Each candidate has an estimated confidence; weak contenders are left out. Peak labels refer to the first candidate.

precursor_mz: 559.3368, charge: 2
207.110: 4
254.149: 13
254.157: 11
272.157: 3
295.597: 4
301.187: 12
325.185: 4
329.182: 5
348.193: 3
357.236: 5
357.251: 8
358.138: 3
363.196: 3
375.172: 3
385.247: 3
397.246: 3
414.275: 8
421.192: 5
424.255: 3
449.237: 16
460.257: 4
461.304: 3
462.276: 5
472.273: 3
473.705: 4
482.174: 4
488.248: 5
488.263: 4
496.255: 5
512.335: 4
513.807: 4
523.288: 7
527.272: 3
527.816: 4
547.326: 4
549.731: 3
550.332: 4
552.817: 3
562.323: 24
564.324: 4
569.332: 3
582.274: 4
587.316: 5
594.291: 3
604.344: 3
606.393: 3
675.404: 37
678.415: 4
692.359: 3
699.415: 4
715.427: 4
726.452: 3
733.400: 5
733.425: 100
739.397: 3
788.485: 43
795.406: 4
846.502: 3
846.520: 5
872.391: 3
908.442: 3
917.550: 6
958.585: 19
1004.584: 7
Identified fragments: 301.187 is a4, 329.182 is b4, 348.193 is y4, 424.255 is b5-H2O, 449.237 is y5, 550.332 is precursor-NH3²⁺, 562.323 is y6, 675.404 is y7, 788.485 is y8, 958.585 is y10
Putative peptide: GTGLLILTSGGK selected as M+1
P(correct): 85%
PTMs: none
Matched intensity: 34%
Observed mass: 1116.659 Da (M+1 peak)
Another precursor seems to contribute: LSAIPLGGYVK/2 at m/z 559.33, with 385.247 is b4, 523.288 is y5, 733.425 is y7, 917.550 is y9, 1004.584 is y10

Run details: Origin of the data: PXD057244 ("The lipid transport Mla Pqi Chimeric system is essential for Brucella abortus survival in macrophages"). In terms of species, the sample is from Brucella abortus. Conditions of this sample: material: cell lysate; extract: Strep-tag affinity pull-down of MpcA (MagStrep XT beads). For digestion, trypsin was used. The instrument was timsTOF Pro.